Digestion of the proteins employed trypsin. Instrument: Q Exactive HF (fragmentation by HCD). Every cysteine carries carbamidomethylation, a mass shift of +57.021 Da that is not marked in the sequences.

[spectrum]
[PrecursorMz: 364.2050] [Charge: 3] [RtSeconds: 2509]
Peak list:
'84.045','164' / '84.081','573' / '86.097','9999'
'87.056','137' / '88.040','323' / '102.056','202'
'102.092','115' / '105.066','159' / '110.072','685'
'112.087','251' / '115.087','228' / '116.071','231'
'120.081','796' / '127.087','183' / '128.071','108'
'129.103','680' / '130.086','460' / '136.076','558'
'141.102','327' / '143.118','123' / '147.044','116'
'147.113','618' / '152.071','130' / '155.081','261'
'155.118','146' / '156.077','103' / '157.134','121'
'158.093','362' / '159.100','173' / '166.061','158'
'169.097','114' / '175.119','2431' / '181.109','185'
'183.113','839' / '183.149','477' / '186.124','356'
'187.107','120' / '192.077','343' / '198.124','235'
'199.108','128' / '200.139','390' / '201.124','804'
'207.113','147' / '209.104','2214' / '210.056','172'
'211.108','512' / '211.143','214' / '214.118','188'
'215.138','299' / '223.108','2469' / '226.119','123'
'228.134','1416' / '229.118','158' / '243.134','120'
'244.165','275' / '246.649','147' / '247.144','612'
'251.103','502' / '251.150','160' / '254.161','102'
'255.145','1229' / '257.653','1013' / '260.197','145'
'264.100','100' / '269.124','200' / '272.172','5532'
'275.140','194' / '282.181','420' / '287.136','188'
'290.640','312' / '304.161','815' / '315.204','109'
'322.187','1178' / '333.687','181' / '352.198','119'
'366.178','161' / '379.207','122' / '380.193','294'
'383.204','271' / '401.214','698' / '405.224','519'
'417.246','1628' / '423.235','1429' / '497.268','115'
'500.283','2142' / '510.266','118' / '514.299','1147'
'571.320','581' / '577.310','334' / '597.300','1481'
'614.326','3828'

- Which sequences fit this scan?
  AHITPGPLER (0.99)

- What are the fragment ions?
  - Imm-L/I, 86.10
- y1, 175.12
- b2, 209.10
- y3, 417.25
- b4, 423.24
- b3, 322.19
- y4, 514.30
- y4^2+, 257.65
- y2, 304.16
- Imm-H, 110.07
- y5, 571.32
- b4-H2O, 405.22
- int PL-CO, 183.15
- y1-NH3, 158.09
- b6, 577.31
- int IT, 215.14
- int PG, 155.08
- Imm-R-NH3, 112.09
- int PL, 211.14
- Imm-E, 102.06
- y2-NH3, 287.14
- a2, 181.11
- int PG-CO, 127.09
- Imm-E-H2O, 84.05
- int HI, 251.15
- int TP, 199.11
- int LE, 243.13
- int HIT, 352.20
- y4-NH3, 497.27